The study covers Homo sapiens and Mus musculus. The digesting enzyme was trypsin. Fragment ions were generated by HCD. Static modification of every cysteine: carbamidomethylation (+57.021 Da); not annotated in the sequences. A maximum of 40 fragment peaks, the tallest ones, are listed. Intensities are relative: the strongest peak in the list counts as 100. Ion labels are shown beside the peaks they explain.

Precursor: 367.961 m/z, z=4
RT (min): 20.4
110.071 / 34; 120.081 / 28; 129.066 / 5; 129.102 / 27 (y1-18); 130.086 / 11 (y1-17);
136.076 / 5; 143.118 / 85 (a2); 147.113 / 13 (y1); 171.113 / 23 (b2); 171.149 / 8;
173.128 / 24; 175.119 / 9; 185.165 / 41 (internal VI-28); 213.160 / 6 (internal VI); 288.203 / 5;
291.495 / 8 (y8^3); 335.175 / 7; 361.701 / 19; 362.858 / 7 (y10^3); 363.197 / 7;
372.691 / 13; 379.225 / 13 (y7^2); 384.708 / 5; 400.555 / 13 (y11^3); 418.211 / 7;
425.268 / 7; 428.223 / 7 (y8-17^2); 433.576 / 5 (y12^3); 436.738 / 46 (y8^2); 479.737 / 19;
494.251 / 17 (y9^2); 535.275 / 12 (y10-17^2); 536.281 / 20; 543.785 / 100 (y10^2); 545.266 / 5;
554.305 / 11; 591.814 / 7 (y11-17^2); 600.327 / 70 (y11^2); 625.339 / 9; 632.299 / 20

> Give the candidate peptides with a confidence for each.
AVVIVDDRGRPSGK
Posterior probability: 99%

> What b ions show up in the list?
b2.